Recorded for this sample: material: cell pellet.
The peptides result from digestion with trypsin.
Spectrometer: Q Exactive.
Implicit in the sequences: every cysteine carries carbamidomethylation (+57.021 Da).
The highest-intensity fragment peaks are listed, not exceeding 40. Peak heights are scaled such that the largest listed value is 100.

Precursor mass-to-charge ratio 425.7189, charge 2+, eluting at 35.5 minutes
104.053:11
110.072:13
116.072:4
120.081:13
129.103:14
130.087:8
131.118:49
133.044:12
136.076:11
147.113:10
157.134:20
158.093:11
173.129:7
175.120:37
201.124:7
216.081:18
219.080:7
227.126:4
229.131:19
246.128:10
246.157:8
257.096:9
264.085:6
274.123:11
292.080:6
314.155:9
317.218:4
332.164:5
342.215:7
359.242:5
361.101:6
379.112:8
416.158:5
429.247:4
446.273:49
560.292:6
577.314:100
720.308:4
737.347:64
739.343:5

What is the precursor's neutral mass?
849.423 Da, from (m/z − 1.00728) × 2.

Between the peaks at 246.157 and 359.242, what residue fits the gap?
The observed gap, 113.085, agrees with the residue mass of leucine or isoleucine (L/I), 113.084.

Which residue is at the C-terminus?
The residue is arginine (R).

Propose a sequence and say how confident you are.
LCMSLAR
Match confidence: confident

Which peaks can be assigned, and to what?
| m/z | ion |
|---|---|
| 104.053 | imm. M |
| 133.044 | imm. C(cam) |
| 158.093 | y1-NH3 |
| 173.129 | internal-SL-CO |
| 175.120 | y1 |
| 201.124 | internal-SL |
| 219.080 | internal-MS |
| 229.131 | y2-NH3 |
| 246.128 | a2 |
| 246.157 | y2 |
| 264.085 | internal-CM-CO |
| 274.123 | b2 |
| 292.080 | internal-CM |
| 314.155 | internal-MSL-H2O |
| 332.164 | internal-MSL |
| 342.215 | y3-NH3 |
| 359.242 | y3 |
| 361.101 | internal-CMS-H2O |
| 379.112 | internal-CMS |
| 429.247 | y4-NH3 |
| 446.273 | y4 |
| 560.292 | y5-NH3 |
| 577.314 | y5 |
| 737.347 | y6 |